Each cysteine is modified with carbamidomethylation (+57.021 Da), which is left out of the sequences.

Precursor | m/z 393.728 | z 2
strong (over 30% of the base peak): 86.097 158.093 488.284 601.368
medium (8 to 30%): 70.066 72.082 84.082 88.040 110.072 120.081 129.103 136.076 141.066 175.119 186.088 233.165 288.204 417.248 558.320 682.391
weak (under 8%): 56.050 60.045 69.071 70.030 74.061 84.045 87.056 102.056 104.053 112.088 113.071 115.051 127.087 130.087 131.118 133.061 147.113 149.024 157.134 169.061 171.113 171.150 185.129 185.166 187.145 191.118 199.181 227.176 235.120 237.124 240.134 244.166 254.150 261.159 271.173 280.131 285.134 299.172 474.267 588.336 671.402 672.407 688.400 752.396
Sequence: NAIAELR
Probability correct: 0.50
Competing matches: NAIAEIR - 0.50
The I/L forms fit the peaks equally well.
Precursor neutral mass: 785.441 Da
Ion assignments for the leading candidate:
175.119 y1 +R
288.204 y2 +L
417.248 y3 +E
488.284 y4 +A
601.368 y5 +I
672.407 y6 +A
186.088 b2 +NA
299.172 b3 +I
169.061 b2-NH3
87.056 a1
158.093 a2
157.134 internal-AI-CO
185.129 internal-AI
84.045 imm E-H2O
86.097 imm L/I
102.056 imm E
112.088 imm R-NH3

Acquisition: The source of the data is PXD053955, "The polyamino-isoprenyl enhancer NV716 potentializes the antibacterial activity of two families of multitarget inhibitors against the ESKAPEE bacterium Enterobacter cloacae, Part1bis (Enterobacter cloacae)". Derived from Enterobacter cloacae. Sample conditions: strain: ATCC 23355; material: cell lysate; extract: streptavidin enrichment of click-labelled proteins. Protease: trypsin. Measured on Q Exactive Plus. Peaks come from MaxQuant's processed lists, in which most multiply charged fragments are given as 1+.